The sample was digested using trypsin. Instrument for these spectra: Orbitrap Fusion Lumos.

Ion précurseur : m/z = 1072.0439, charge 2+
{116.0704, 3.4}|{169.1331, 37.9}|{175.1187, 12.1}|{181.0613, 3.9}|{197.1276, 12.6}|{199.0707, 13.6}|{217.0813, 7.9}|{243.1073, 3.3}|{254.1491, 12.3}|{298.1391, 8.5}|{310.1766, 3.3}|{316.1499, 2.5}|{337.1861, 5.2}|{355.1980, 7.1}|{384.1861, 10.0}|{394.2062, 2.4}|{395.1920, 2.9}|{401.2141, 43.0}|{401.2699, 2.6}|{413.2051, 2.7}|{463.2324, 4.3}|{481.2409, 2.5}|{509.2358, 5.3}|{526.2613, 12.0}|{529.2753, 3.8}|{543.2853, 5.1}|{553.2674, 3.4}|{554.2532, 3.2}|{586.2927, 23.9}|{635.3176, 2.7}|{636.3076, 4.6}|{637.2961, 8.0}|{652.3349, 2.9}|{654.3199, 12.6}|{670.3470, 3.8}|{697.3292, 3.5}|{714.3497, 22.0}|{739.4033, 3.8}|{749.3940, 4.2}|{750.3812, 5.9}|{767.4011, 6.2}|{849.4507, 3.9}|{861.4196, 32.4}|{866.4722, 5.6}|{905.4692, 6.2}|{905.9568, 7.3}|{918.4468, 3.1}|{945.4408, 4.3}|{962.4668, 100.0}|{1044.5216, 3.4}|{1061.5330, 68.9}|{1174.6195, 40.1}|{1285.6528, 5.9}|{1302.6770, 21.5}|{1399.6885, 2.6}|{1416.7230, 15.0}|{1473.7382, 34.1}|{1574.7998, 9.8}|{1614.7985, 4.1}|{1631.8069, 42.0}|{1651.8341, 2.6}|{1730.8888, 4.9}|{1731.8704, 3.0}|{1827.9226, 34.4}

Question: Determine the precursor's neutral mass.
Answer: Take the m/z, subtract 1.00728, multiply what remains by 2, and you get 2142.073 Da.

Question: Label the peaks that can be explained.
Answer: 175.1187 y1 +R; 401.2141 y3 +PE; 529.2753 y4 +Q; 586.2927 y5 +G; 714.3497 y6 +Q; 861.4196 y7 +F; 962.4668 y8 +T; 1061.5330 y9 +V; 1174.6195 y10 +L; 1302.6770 y11 +Q; 1416.7230 y12 +N; 1473.7382 y13 +G; 1574.7998 y14 +T; 1631.8069 y15 +G; 1730.8888 y16 +V; 1827.9226 y17 +P; 217.0813 b2 +ES; 316.1499 b3 +V; 413.2051 b4 +P; 670.3470 b7 +VGT; 1614.7985 b16; 384.1861 y3-NH3; 697.3292 y6-NH3; 945.4408 y8-NH3; 1044.5216 y9-NH3; 1285.6528 y11-NH3; 1399.6885 y12-NH3; 905.4692 y17-H2O++; 905.9568 y17-NH3++; 199.0707 b2-H2O; 298.1391 b3-H2O; 395.1920 b4-H2O; 652.3349 b7-H2O; 169.1331 int VP-CO; 197.1276 int VP; 243.1073 int NQ; 254.1491 int PVG; 355.1980 int PVGT; 526.2613 int PVGTGN

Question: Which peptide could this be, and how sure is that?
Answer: ESVPVGTGNQLVTFQGQPER
Assignment confidence: very strong, 99%

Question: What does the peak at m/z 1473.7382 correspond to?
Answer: Identity of m/z 1473.7382: y13 - the last 13 residues (GNQLVTFQGQPER), charge 1+.

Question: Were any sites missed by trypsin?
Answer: No, none.